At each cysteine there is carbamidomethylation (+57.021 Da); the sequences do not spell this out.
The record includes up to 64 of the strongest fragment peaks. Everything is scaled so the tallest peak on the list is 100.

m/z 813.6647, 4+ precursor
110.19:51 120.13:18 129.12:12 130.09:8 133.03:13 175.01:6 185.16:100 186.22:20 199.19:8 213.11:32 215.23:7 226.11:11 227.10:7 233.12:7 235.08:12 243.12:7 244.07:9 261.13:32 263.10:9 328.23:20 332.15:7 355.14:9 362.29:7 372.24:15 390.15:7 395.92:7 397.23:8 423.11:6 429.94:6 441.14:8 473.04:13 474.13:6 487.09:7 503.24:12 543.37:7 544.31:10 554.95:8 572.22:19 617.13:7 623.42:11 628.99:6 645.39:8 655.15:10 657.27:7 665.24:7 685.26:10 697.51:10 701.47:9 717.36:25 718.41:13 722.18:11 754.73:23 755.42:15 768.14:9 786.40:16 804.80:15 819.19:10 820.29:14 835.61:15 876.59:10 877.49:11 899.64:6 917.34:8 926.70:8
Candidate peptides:
1) IVDFCSGGGHVGIVLAHMLPSCQVTLIENK | 90%
Modifications: only the fixed ones | Theoretical neutral mass: 3250.6301 Da | Precursor error: -0.1 ppm | Intensity explained: 44% | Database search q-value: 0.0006 | Precursor neutral mass: 3250.630 Da
Interpreted peaks: 261.13 is y2, 390.15 is y3, 503.24 is y4, 717.36 is y6, 701.47 is y12^2, 835.61 is y14^2, 213.11 is b2, 328.23 is b3, 722.18 is b6, 129.12 is y1-H2O, 243.12 is y2-H2O, 244.07 is y2-NH3, 185.16 is a2, 110.19 is imm(H), 120.13 is imm(F), 718.41 is y6 isotope

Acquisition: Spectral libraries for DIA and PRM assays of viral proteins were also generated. The enzyme used for digestion was trypsin. The spectra were recorded on Orbitrap Fusion Lumos. Expect fragment mass errors of up to 0.5 m/z.